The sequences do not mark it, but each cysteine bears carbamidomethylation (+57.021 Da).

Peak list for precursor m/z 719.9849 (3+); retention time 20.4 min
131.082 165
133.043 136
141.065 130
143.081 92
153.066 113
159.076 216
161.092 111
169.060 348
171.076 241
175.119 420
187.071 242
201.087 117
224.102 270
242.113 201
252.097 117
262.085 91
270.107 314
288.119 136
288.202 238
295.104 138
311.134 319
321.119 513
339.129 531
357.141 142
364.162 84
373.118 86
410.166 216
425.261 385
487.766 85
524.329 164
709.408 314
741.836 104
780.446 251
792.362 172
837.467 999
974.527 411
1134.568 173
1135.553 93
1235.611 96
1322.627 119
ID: EGTSAETCSTCHGAGQVHLR
Assignment confidence: very high
Next best: none close
Mods: only the fixed ones | Formula: C84H136N30O33S2 | Theoretical neutral mass: 2156.9327 Da | Share of listed intensity explained: 60% | Bonds covered: 14 of 19 | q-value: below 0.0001 | Organism: Proteus mirabilis | Precursor neutral mass: 2156.933 Da | Order not fixed by the main ion series: E1-G2, S4-E6, T10-C11, G15-Q16
Annotation: {"imm(C(cam))": 133.043, "a2+": 159.076, "b2-H2O+": 169.060, "y1+": 175.119, "b2+": 187.071, "AE internal": 201.087, "TC internal": 262.085, "b3-H2O+": 270.107, "b3+": 288.119, "y2+": 288.202, "b4-H2O+": 357.141, "y3+": 425.261, "y9++": 487.766, "y4+": 524.329, "y6+": 709.408, "y13++": 741.836, "y7+": 780.446, "y14++": 792.362, "y8+": 837.467, "y9+": 974.527, "y11+": 1235.611, "y12+": 1322.627}

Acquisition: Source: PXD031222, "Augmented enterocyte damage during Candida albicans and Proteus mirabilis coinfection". The study covers Candida albicans and Proteus mirabilis HI4320. Sample conditions: strain: HI4320; medium: KBM cell culture medium; treatment: none (unconditioned medium); time: 5 h. Peptides were generated by digestion with trypsin. Spectra from Q Exactive HF.